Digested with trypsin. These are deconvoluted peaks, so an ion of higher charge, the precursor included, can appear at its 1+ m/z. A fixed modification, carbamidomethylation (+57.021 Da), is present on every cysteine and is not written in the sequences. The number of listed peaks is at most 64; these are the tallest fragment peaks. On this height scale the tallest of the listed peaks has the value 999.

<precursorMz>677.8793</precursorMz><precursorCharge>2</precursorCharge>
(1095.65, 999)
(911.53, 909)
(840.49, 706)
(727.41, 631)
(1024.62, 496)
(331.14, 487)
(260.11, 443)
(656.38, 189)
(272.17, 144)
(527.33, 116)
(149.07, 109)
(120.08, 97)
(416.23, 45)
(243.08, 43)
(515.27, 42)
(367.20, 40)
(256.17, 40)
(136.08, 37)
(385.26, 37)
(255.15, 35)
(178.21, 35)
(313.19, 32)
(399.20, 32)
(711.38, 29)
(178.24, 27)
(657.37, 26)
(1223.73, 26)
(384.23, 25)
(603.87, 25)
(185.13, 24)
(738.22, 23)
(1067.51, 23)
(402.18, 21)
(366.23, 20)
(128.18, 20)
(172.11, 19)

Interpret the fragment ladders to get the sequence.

The neutral mass of the precursor (m/z 677.8793, 2+) is 1353.744 Da.

y-ion ladder, read starting at the C-terminus, from H2O plus a proton (19.018):
y2 272.17: +253.15 = a mass that would fit P + R
y3 385.26: +113.09 = L/I
y5 527.33: +142.07 = tentatively A + A
y6 656.38: +129.05 = E
y7 727.41: +71.03 = A
y8 840.49: +113.08 = L/I
y9 911.53: +71.04 = A
y10 1024.62: +113.09 = L/I
y11 1095.65: +71.03 = A
MH+ exceeds the last y ion by 259.10, corresponding to a mass that would fit C(+57.02) + V, or M + Q

b series (read from the N-terminus; start 1.007, a proton):
b2 260.11: +259.10 = a mass that would fit C(+57.02) + V, or M + Q
b3 331.14: +71.03 = A
b5 515.27: +184.13 = a mass that would fit A + L/I

From these steps alone: {259.10}ALALAE{142.07}L{253.15}. Mass does not tell L from I, so L stands for either.

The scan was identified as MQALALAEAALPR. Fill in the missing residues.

259.10 Da is MQ, whose residues add up to 259.099.
142.07 Da is AA, whose residues add up to 142.074.
253.15 Da is PR, whose residues add up to 253.154.
Total: 1353.744 Da calculated, 1353.744 Da from the precursor.

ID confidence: 99%
Matched peaks: 185.13 AL internal | 243.08 b(2)-NH3 | 255.15 y(2)-NH3 | 256.17 ALA internal | 260.11 b(2) | 272.17 y(2) | 313.19 QAL internal | 331.14 b(3) | 384.23 QALA internal | 385.26 y(3) | 515.27 b(5) | 527.33 y(5) | 656.38 y(6) | 727.41 y(7) | 840.49 y(8) | 911.53 y(9) | 1024.62 y(10) | 1095.65 y(11) | 1223.73 y(12)